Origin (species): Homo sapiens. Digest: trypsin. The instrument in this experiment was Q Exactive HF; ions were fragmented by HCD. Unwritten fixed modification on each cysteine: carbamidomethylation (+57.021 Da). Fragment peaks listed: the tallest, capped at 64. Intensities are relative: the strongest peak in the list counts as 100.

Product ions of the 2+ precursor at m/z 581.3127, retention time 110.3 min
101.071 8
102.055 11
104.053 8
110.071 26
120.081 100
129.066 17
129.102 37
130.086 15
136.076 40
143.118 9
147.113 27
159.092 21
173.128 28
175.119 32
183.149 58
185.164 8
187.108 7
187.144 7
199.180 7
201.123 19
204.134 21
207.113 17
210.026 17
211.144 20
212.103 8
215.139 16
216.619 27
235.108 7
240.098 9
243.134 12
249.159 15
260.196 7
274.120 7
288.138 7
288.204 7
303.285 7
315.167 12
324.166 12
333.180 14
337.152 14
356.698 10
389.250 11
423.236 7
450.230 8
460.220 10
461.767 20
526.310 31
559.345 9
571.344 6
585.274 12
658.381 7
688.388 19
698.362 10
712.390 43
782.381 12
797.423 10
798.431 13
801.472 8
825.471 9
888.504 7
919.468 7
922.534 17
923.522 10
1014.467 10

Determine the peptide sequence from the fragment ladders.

The precursor m/z of 581.3127 at charge 2+ translates to a neutral mass of 1160.611 Da.

From the C-terminus, the y series, with water plus one proton (19.018) as its origin:
y1 175.119: +156.101 = R
y2 288.204: +113.085 = L/I
y3 389.250: +101.046 = T
y4 526.310: +137.060 = H
y5 712.390: +186.080 = W
y6 825.471: +113.081 = L/I
y7 922.534: +97.063 = P
What is left from the last y ion to MH+: 239.08 = a stretch that the mass alone does not identify

Reading from the N-terminal end, the b series starts at a proton (1.007):
b(n) 240.098: +239.091 = a stretch that the mass alone does not identify
b(n) 337.152: +97.054 = P
b(n) 450.230: +113.078 = L/I

That gives <gap 239.091>PLWHTLR; these steps do not settle the rest. Mass does not tell L from I, so L stands for either.

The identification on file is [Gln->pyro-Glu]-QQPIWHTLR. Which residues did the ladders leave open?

The gap of 239.091 is [Gln->pyro-Glu]-QQ, calculated 239.091.
The whole peptide comes to 1160.609 Da, against 1160.611 measured.

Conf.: 99%
Labelled peaks:
712.390: y5
175.119: y1
526.310: y4
110.071: immonium H
159.092: immonium W
461.767: y7++
922.534: y7
337.152: b3
389.250: y3
356.698: y5++
240.098: b2
825.471: y6
101.071: immonium Q
212.103: a2
450.230: b4
288.204: y2